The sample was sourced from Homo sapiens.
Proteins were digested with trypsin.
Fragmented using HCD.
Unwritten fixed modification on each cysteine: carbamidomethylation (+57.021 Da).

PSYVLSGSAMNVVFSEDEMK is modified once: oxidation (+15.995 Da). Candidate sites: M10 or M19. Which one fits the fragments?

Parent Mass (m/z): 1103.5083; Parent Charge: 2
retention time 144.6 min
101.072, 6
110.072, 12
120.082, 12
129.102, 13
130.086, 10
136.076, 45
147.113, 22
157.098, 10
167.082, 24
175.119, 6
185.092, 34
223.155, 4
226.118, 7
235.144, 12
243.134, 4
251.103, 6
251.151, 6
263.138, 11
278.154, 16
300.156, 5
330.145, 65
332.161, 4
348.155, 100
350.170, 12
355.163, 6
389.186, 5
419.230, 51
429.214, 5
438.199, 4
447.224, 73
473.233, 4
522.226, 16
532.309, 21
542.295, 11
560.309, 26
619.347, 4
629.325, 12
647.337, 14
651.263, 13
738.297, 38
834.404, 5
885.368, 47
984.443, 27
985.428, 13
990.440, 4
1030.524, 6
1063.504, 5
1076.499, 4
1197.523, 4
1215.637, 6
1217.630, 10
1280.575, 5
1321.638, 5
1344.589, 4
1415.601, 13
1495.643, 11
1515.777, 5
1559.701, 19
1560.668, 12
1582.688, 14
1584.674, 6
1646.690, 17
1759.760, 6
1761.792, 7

Site: M10. Peptide: PSYVLSGSAM[Oxidation]NVVFSEDEMK. y6+ at 738.297, y7+ at 885.368 and y8+ at 984.443: consistent with M10, not with M19.

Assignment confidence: very strong, 99%
Ion assignments:
120.082 → immonium F
129.102 → y1-H2O+
130.086 → y1-NH3+
136.076 → immonium Y
147.113 → y1+
157.098 → a2+
167.082 → b2-H2O+
185.092 → b2+
235.144 → int(YV-CO)
251.103 → int(SY)
263.138 → int(YV)
278.154 → y2+
330.145 → b3-H2O+
332.161 → int(SYV-H2O)
348.155 → b3+
350.170 → int(SYV)
389.186 → y3-H2O+
419.230 → a4+
429.214 → b4-H2O+
447.224 → b4+
522.226 → y4+
532.309 → a5+
542.295 → b5-H2O+
560.309 → b5+
619.347 → a6+
629.325 → b6-H2O+
647.337 → b6+
651.263 → y5+
738.297 → y6+
885.368 → y7+
984.443 → y8+
1197.523 → y10+
1321.638 → b13+
1344.589 → y11+
1415.601 → y12+
1559.701 → y14+
1646.690 → y15+
1759.760 → y16+